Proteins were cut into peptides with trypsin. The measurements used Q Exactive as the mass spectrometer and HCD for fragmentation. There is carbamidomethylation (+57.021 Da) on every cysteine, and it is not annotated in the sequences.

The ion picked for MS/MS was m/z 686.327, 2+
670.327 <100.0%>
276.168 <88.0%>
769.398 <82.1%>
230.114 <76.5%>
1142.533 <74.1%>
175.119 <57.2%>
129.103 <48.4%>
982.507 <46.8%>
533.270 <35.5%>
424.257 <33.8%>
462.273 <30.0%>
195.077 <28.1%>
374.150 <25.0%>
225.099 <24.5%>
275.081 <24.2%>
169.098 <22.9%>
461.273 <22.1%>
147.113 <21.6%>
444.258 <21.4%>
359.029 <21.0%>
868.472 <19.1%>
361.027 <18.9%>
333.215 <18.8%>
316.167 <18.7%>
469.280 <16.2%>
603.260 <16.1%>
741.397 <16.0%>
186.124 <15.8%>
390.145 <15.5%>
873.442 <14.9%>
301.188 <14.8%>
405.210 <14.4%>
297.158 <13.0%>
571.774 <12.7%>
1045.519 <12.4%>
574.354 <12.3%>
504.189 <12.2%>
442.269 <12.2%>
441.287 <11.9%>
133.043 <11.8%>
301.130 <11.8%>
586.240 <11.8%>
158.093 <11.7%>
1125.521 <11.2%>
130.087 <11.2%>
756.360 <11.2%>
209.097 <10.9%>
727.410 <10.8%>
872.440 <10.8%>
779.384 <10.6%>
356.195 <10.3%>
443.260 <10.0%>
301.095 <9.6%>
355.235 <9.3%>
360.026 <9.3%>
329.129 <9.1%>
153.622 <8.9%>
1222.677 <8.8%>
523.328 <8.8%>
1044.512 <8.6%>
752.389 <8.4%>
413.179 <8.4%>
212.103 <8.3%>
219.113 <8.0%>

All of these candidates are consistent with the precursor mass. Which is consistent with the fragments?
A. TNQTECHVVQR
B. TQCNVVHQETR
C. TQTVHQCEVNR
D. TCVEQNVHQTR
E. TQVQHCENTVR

TQCNVVHQETR, candidate B. How many b and y ions does each candidate match? 1 for A, 14 for B, 4 for C, 2 for D and 4 for E.

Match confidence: 0.99
Annotated peaks:
| m/z | ion |
|---|---|
| 133.043 | imm C(cam) |
| 158.093 | y1-NH3 |
| 175.119 | y1 |
| 212.103 | b2-H2O |
| 230.114 | b2 |
| 275.081 | int CN |
| 276.168 | y2 |
| 374.150 | int CNV |
| 390.145 | b3 |
| 405.210 | y3 |
| 504.189 | b4 |
| 533.270 | y4 |
| 571.774 | y9(2+) |
| 603.260 | b5 |
| 670.327 | y5 |
| 769.398 | y6 |
| 868.472 | y7 |
| 982.507 | y8 |
| 1125.521 | y9-NH3 |
| 1142.533 | y9 |